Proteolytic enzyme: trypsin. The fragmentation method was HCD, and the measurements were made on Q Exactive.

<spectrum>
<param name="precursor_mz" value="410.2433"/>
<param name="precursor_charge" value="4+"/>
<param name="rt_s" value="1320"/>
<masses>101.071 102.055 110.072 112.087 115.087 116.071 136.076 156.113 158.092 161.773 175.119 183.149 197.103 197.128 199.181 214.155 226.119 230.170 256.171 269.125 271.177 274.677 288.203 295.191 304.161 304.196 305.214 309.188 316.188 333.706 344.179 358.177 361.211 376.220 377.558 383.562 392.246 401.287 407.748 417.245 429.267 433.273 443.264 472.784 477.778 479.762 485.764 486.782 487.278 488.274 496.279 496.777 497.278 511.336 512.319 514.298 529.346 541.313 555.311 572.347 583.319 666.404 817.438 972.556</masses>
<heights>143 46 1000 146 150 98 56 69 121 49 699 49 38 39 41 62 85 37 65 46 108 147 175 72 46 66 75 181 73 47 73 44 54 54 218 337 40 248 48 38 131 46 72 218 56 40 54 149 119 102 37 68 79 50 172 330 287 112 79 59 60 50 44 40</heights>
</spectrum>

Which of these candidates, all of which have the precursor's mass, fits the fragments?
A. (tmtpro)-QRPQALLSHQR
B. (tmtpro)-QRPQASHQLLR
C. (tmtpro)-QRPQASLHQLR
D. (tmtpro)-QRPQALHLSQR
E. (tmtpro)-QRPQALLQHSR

B, namely (tmtpro)-QRPQASHQLLR. A count of matched b and y ions gives 5 for A, 13 for B, 10 for C, 5 for D and 5 for E.

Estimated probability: 0.99
Fragment ions: 101.071 imm. Q | 110.072 imm. H | 112.087 imm. R-NH3 | 158.092 y1-NH3 | 175.119 y1 | 226.119 int(PQ) | 271.177 y2-NH3 | 288.203 y2 | 295.191 b2++ | 305.214 whole tag | 333.706 y5++ | 401.287 y3 | 407.748 b4++ | 433.273 b1 | 443.264 b5++ | 477.778 b6-H2O++ | 486.782 b6++ | 511.336 y4-H2O | 512.319 y4-NH3 | 529.346 y4 | 555.311 b7++ | 572.347 b2-NH3 | 666.404 y5 | 972.556 b6